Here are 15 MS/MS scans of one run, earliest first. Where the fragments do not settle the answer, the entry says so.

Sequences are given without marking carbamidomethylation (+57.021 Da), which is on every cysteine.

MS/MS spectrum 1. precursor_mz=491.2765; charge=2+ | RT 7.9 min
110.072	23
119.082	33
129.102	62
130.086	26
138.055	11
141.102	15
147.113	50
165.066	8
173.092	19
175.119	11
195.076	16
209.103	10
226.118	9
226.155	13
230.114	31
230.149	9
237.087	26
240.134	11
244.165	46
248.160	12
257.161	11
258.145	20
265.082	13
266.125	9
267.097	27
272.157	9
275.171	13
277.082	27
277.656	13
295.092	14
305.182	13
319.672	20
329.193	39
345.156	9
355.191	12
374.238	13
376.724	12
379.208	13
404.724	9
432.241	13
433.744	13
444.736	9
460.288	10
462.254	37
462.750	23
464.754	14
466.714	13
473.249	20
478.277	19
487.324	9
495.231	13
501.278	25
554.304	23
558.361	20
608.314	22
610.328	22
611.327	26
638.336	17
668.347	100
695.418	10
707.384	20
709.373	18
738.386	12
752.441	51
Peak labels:
m/z 110.072: imm. H
m/z 129.102: y1-H2O
m/z 130.086: y1-NH3
m/z 147.113: y1
m/z 230.114: b2
m/z 244.165: y4^2
m/z 257.161: y2-H2O
m/z 258.145: y2-NH3
m/z 266.125: internal GHA
m/z 275.171: y2
m/z 374.238: y3
m/z 376.724: y7^2
m/z 379.208: internal GHAL
m/z 432.241: y8-NH3^2
m/z 487.324: y4
m/z 495.231: b5
m/z 558.361: y5
m/z 608.314: b6
m/z 695.418: y6
m/z 707.384: b7
m/z 752.441: y7
Suggested sequence: TQGHALVQK (very high)
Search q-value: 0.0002
Protein's organism: Phaffia rhodozyma

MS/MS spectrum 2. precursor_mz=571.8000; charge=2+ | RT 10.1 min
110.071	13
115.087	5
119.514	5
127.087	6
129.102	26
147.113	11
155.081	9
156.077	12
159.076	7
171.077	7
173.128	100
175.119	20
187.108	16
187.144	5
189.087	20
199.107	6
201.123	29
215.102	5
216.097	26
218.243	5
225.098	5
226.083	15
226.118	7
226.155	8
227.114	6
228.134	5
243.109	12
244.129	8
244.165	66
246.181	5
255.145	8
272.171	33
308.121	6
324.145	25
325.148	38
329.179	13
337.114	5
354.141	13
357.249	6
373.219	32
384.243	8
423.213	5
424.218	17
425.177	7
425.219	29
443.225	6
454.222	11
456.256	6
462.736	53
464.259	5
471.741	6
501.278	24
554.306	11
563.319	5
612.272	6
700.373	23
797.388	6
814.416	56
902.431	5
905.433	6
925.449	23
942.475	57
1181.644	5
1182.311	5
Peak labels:
m/z 173.128: a2
m/z 175.119: y1
m/z 199.107: internal TP
m/z 201.123: b2
m/z 228.134: internal VQ
m/z 243.109: internal QN
m/z 255.145: y2-NH3
m/z 272.171: y2
m/z 329.179: b3
m/z 373.219: y3
m/z 425.219: b4-H2O
m/z 443.225: b4
m/z 462.736: y8-H2O^2
m/z 471.741: y8^2
m/z 501.278: y4
m/z 554.306: y5-H2O
m/z 700.373: y6
m/z 797.388: y7-NH3
m/z 814.416: y7
m/z 925.449: y8-NH3
m/z 942.475: y8
Suggested sequence: TVQNQAQTPR (very high)
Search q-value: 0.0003
Protein's organism: Phaffia rhodozyma

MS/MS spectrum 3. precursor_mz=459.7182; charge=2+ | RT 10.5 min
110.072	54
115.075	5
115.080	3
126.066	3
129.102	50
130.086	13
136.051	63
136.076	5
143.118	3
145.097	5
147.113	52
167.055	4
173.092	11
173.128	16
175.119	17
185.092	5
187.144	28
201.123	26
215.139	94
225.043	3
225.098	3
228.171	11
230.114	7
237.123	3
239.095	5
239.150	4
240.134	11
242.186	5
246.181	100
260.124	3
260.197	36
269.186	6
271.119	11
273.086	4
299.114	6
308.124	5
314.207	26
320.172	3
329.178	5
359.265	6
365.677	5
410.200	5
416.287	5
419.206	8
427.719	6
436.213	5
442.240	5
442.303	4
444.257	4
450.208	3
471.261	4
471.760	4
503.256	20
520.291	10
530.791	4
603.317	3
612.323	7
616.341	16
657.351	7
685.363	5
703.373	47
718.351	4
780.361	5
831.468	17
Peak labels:
m/z 110.072: imm. H
m/z 175.119: y1
m/z 320.172: y5-H2O^2
m/z 329.178: y5^2
m/z 427.719: parent-CH4SO^2
m/z 503.256: y4-NH3
m/z 520.291: y4
m/z 657.351: y5
Suggested sequence: M[Oxidation]NHTMLR (high)
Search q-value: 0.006
Protein's organism: Phaffia rhodozyma

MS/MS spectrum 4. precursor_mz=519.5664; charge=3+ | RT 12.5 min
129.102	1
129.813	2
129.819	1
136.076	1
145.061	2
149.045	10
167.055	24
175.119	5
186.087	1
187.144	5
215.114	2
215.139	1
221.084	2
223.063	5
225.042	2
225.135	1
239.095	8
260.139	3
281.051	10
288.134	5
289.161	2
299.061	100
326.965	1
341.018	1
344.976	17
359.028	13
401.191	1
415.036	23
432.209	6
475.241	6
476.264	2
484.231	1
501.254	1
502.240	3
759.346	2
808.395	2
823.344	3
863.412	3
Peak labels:
m/z 136.076: imm. Y
m/z 145.061: b2
m/z 175.119: y1
m/z 289.161: y2
m/z 432.209: y7^2
m/z 863.412: y7
Suggested sequence: SGSNYGQPPHQDNR (high)
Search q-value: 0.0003
Protein's organism: Phaffia rhodozyma

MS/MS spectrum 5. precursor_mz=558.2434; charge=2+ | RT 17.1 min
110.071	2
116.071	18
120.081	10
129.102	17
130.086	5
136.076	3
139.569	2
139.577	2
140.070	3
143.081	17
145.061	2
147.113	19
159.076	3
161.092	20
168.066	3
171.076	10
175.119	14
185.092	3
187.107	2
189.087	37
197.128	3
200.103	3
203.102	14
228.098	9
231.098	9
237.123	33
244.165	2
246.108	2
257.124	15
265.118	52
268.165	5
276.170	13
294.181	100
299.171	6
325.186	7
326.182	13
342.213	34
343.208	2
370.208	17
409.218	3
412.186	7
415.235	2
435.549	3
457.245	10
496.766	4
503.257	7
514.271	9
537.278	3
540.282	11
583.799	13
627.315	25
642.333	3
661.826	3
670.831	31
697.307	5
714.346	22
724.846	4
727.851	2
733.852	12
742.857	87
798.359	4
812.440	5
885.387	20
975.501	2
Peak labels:
m/z 120.081: imm. F
m/z 175.119: y1
m/z 203.102: a2
m/z 231.098: b2
m/z 409.218: y3
m/z 537.278: y4
m/z 697.307: y5
m/z 798.359: y6
m/z 885.387: y7
Suggested sequence: TESTCQSFR (high)
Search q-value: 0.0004
Protein's organism: Phaffia rhodozyma

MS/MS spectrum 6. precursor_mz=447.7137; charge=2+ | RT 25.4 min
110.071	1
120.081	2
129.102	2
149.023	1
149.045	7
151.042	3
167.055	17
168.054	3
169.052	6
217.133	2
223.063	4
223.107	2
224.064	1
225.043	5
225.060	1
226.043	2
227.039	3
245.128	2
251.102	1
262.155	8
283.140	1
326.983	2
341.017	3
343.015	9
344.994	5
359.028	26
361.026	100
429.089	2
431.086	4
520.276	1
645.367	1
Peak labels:
m/z 120.081: imm. F
m/z 129.102: y1-H2O
m/z 520.276: y4
Suggested sequence: TDASPFEK (low)

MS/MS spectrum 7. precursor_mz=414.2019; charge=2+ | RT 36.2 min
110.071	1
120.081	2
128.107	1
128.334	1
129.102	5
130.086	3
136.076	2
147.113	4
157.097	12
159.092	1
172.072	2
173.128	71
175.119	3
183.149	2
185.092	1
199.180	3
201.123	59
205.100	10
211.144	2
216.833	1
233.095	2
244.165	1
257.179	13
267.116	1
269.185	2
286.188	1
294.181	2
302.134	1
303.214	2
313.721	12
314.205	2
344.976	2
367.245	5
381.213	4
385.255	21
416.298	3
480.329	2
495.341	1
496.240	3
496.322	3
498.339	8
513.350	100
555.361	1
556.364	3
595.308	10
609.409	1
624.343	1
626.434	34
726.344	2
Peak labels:
m/z 120.081: imm. F
m/z 129.102: y1-H2O
m/z 130.086: y1-NH3
m/z 147.113: y1
m/z 205.100: a2
m/z 233.095: b2
m/z 294.181: y2
m/z 381.213: y3
m/z 496.240: y4
m/z 595.308: y5
m/z 726.344: y6
Suggested sequence: TMVDSFK (high)
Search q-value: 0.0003
Protein's organism: Phaffia rhodozyma

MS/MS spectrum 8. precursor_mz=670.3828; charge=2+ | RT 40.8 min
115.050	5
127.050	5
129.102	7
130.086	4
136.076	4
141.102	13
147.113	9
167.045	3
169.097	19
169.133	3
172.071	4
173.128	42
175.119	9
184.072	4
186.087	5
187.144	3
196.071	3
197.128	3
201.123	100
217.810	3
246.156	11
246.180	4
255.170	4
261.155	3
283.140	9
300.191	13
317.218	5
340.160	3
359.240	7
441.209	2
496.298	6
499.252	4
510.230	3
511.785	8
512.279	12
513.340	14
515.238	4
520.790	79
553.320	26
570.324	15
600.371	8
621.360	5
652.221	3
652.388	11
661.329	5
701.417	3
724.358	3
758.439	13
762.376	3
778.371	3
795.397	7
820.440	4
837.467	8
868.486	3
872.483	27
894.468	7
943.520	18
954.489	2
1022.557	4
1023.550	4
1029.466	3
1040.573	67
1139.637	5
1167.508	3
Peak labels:
m/z 129.102: y1-H2O
m/z 130.086: y1-NH3
m/z 141.102: internal PA-CO
m/z 147.113: y1
m/z 169.097: internal PA
m/z 169.133: internal VP-CO
m/z 172.071: internal NG
m/z 173.128: a2
m/z 186.087: internal AN
m/z 197.128: internal VP
m/z 201.123: b2
m/z 246.180: y2
m/z 283.140: internal PAN
m/z 300.191: b3
m/z 317.218: y3
m/z 340.160: internal PANG
m/z 441.209: internal PANGT
m/z 511.785: y11-H2O^2
m/z 512.279: y11-NH3^2
m/z 513.340: y5
m/z 520.790: y11^2
m/z 570.324: y12^2
m/z 600.371: y6
m/z 701.417: y7
m/z 758.439: y8
m/z 872.483: y9
m/z 943.520: y10
m/z 1022.557: y11-H2O
m/z 1023.550: b11
m/z 1040.573: y11
m/z 1139.637: y12
Suggested sequence: TVVPANGTSPVAVK (very high)
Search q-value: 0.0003
Protein's organism: Phaffia rhodozyma

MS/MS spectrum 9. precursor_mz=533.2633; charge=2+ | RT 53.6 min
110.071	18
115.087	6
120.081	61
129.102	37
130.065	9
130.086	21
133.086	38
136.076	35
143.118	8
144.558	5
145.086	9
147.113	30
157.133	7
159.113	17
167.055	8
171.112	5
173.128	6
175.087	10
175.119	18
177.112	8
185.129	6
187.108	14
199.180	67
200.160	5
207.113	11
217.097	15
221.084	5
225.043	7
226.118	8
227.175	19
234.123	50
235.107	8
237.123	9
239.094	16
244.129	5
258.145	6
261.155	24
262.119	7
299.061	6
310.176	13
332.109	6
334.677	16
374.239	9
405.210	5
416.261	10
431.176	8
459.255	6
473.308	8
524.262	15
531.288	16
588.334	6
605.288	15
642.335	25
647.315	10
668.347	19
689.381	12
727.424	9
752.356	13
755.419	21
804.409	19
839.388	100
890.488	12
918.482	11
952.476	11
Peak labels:
m/z 120.081: imm. F
m/z 129.102: y1-H2O
m/z 130.086: y1-NH3
m/z 147.113: y1
m/z 234.123: a2
m/z 244.129: y2-NH3
m/z 261.155: y2
m/z 262.119: b2
m/z 332.109: internal DTD
m/z 374.239: y3
m/z 431.176: internal DTDV
m/z 473.308: y4
m/z 524.262: parent-H2O^2
m/z 588.334: y5
m/z 689.381: y6
m/z 804.409: y7
Suggested sequence: NFDTDVLNK (very high)
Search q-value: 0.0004
Protein's organism: Phaffia rhodozyma
Probably mixed in: IISFAETER (2+), giving y1 175.119, b2 227.175, y3 405.210, y5 605.288, y6 752.356, y7 839.388, y8 952.476

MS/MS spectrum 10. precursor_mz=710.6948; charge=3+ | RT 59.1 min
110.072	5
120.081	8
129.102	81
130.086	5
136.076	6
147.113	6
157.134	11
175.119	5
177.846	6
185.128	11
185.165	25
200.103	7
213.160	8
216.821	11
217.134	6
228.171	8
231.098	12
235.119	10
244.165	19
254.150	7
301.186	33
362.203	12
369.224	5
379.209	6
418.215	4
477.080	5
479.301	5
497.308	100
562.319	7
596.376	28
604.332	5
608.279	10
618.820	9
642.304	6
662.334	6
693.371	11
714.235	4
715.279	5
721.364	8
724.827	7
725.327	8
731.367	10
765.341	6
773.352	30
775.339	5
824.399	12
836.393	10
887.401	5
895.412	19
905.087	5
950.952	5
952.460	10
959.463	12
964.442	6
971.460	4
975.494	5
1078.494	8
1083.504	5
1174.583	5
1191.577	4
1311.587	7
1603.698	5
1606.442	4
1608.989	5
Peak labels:
m/z 110.072: imm. H
m/z 120.081: imm. F
m/z 129.102: y1-H2O
m/z 130.086: y1-NH3
m/z 147.113: y1
m/z 185.165: a2
m/z 213.160: b2
m/z 362.203: y4
m/z 562.319: y6
m/z 724.827: y13^2
m/z 725.327: y13^2 M+1
m/z 773.352: y14^2
m/z 824.399: y8
m/z 895.412: y16^2
m/z 950.952: y17-NH3^2
m/z 952.460: y9
m/z 959.463: y17^2
m/z 1083.504: y10
m/z 1311.587: y12
Suggested sequence: LVKPFPHNNMQMMTVSGAK (very high)
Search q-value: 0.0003
Protein's organism: Phaffia rhodozyma

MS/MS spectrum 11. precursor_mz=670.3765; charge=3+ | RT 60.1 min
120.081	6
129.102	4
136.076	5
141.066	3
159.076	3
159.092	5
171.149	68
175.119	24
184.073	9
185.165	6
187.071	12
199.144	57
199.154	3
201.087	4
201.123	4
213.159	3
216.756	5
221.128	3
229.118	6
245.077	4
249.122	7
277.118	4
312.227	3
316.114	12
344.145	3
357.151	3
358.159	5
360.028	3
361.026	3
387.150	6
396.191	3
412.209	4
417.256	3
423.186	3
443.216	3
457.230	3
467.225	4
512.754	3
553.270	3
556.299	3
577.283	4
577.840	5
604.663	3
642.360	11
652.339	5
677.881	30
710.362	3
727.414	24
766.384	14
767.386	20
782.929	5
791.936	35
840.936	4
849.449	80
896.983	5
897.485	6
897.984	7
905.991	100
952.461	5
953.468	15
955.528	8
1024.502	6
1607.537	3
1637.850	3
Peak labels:
m/z 171.149: a2
m/z 175.119: y1
m/z 185.165: internal VI-CO
m/z 199.144: b2
m/z 201.087: internal AE
m/z 201.123: internal ID-CO
m/z 213.159: internal VI
m/z 229.118: internal ID
m/z 245.077: internal DE
m/z 312.227: b3
m/z 344.145: internal DEV
m/z 358.159: internal IDE
m/z 417.256: y3
m/z 457.230: internal VIDE
m/z 556.299: b5
m/z 577.840: y8^2
m/z 642.360: y9^2
m/z 677.881: y10^2
m/z 727.414: y11^2
m/z 782.929: y12-H2O^2
m/z 791.936: y12^2
m/z 840.936: y13-NH3^2
m/z 849.449: y13^2
m/z 896.983: y14-H2O^2
m/z 897.485: y14-NH3^2
m/z 897.984: y14-NH3^2 M+1
m/z 905.991: y14^2
m/z 955.528: y15^2
Suggested sequence: VVIDEVAEK[GG]LRPENKR (moderate) / VVIDEVAEKLRPENK[GG]R (very low)
Too few site-determining ions to place the modification firmly.
Protein's organism: Phaffia rhodozyma

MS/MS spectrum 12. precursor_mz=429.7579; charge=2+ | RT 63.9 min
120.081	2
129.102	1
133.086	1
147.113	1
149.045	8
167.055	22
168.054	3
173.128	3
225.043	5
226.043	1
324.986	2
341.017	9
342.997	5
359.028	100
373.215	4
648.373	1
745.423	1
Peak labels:
m/z 129.102: y1-H2O
m/z 147.113: y1
m/z 373.215: y6^2
m/z 648.373: y5
m/z 745.423: y6
Suggested sequence: IPWTLTK (high)
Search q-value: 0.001
Protein's organism: Phaffia rhodozyma

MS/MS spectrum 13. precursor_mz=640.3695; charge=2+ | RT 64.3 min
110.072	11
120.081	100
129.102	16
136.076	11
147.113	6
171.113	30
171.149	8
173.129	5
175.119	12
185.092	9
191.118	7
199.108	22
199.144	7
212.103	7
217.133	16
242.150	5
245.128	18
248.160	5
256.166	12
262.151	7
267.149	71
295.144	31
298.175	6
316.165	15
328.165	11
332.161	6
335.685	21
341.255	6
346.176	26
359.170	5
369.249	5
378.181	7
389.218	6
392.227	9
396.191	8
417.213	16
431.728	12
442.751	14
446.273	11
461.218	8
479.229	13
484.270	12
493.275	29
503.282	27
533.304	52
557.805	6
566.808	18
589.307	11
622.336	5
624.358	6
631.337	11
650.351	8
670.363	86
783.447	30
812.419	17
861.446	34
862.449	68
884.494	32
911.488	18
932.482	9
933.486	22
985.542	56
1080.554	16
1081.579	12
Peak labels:
m/z 110.072: imm. H
m/z 171.149: a2
m/z 175.119: y1
m/z 199.144: b2
m/z 256.166: b3
m/z 341.255: a4
m/z 369.249: b4
m/z 624.358: y6
m/z 812.419: y8
m/z 911.488: y9
Suggested sequence: VVGIVGMGAIAHR (high)
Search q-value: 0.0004
Probably mixed in: TPFAPNFPASTK (2+), giving y1 147.113, b2 199.108, y2 248.160, b3 346.176, b4 417.213, y5 503.282, y6 650.351, y8 861.446, y9 932.482

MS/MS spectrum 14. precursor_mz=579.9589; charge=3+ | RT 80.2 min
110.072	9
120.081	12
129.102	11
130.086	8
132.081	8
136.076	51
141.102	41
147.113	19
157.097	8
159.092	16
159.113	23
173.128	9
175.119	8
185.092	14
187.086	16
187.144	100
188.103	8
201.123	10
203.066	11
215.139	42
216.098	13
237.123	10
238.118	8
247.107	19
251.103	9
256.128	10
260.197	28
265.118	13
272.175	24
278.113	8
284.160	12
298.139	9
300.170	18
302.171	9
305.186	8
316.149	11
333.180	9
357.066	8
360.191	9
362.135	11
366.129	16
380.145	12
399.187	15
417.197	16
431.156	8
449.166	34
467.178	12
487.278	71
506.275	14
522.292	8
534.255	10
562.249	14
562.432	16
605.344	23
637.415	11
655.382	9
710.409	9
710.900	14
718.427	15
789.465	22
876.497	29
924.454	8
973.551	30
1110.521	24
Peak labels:
m/z 120.081: imm. F
m/z 129.102: y1-H2O
m/z 130.086: y1-NH3
m/z 147.113: y1
m/z 159.092: imm. W
m/z 260.197: y2
m/z 272.175: a2
m/z 300.170: b2
m/z 522.292: y4
m/z 924.454: y6
m/z 1110.521: y8
Suggested sequence: LWNTLGECK[GG]FDIK (high)
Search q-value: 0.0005
Protein's organism: Phaffia rhodozyma
Probably mixed in: SVPSALVMSIR (2+), giving y1 175.119, b3 284.160, y4 506.275, y5 605.344, y6 718.427, y7 789.465, y8 876.497, y9 973.551

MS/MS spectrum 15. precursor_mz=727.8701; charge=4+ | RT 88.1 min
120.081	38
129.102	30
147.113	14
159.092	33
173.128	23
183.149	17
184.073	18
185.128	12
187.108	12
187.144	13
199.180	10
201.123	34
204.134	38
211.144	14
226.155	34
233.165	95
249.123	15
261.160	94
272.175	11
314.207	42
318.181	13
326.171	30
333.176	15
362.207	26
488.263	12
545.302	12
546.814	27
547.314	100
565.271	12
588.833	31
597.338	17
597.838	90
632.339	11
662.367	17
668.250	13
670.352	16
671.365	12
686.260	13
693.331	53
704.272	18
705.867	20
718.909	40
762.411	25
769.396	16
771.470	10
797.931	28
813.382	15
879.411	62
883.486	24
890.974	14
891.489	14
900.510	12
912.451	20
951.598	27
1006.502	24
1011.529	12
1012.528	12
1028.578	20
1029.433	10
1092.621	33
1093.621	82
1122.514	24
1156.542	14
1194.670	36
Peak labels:
m/z 129.102: y1-H2O
m/z 147.113: y1
m/z 187.108: y2-NH3
m/z 204.134: y2
m/z 670.352: y11^2
m/z 686.260: b6-H2O
m/z 704.272: b6
m/z 705.867: y12^2
m/z 762.411: y13^2
m/z 797.931: y14^2
m/z 813.382: y6
m/z 890.974: y16^2
m/z 912.451: y7
m/z 1011.529: y8
m/z 1012.528: y8 M+1
m/z 1029.433: b9
Suggested sequence: ENETTEPLDVSVALALNTVVDDHK[GG]GK (high)
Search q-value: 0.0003
Protein's organism: Phaffia rhodozyma
Probably mixed in: TVLIQELINNVAK (2+), giving b2 201.123, b3 314.207, y5 545.302, y7 771.470, y8 900.510, y9 1028.578

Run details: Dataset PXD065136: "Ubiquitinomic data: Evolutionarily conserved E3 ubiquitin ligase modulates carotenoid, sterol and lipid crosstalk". Species: Phaffia rhodozyma. Proteins were extracted from 12 h cultures in urea buffer, alkylated with iodoacetamide, digested with trypsin and desalted on C18. K-ε-GG peptides were enriched by antibody. Analysis used nanoLC C18 on a Q Exactive HF-X in positive mode, DDA top20 with HCD. The sample: strain: CBS 6938; material: cells; time: 12 h culture; extract: K-ε-GG ubiquitin remnant peptide enrichment. The protease here was trypsin. Instrument and fragmentation method: Q Exactive HF-X, HCD.